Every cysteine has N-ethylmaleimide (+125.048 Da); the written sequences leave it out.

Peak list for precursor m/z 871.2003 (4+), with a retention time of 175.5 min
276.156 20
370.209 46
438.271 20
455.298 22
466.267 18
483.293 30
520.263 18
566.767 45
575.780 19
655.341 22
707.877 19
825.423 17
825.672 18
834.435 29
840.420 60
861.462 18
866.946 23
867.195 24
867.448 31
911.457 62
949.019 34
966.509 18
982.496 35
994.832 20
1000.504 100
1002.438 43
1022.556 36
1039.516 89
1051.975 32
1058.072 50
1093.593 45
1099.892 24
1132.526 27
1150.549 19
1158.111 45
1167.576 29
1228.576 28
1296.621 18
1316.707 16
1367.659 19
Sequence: LAANLPLNSERHPLQELFAAEQGAAGQHLEEK
Confidence: 90%
Modified residues: none
Formula: C152H241N45O49
Calculated monoisotopic mass: 3480.7750 Da
Matched intensity: 76%
Cleavages seen: 15 of 31
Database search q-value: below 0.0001
Source protein: Coatomer subunit beta' (beta'COP, O62621)
Location: 825-856
Precursor neutral mass: 3480.772 Da
Peaks accounted for: {"y2": 276.16, "b4": 370.21, "internal NLPL": 438.27, "a5": 455.30, "b5-NH3": 466.27, "b5": 483.29, "y10++": 520.26, "y11-NH3++": 575.78, "y5": 655.34, "y7": 840.42, "parent-NH3++++": 866.95, "parent-NH3++++ 13C": 867.20, "parent-NH3++++ 13C2": 867.45, "y8": 911.46, "b17++": 949.02, "y9": 982.50, "y27+++": 1000.50, "b18++": 1022.56, "y10": 1039.52, "b19++": 1058.07, "b20++": 1093.59, "y30+++": 1099.89, "y11-NH3": 1150.55, "b21++": 1158.11, "y11": 1167.58, "y12": 1296.62, "b12": 1316.71, "y13": 1367.66}

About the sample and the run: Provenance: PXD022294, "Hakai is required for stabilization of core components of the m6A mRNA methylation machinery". The sample was prepared from Drosophila melanogaster. Recorded for this sample: strain: S2R+; material: cells; genotype: control knockdown (lacZ dsRNA). Peptides were generated by digestion with trypsin. Instrument used: Q Exactive Plus. Fragmentation used: HCD.